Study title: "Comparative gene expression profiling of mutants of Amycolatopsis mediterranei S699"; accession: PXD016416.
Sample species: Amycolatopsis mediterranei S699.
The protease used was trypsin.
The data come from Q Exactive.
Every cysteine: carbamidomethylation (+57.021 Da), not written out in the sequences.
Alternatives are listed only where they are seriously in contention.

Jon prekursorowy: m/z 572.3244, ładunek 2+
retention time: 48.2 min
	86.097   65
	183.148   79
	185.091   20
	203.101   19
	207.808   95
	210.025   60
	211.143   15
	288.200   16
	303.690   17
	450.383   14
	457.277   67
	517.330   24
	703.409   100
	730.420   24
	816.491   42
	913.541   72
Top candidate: ETPLWLGSLK (strong, 90%)
PTMs: none | Molecular formula: C54H86N12O15 | Monoisotopic mass: 1142.6336 Da | Share of listed intensity explained: 66% | Backbone bonds with an ion: 4 of 9 | Measured neutral mass: 1142.634 Da
Annotated peaks: {"703.409": "y6", "183.148": "internal-PL-CO", "913.541": "y8", "457.277": "y8^2", "86.097": "imm. L/I", "816.491": "y7", "517.330": "y5", "203.101": "a2", "211.143": "internal-PL"}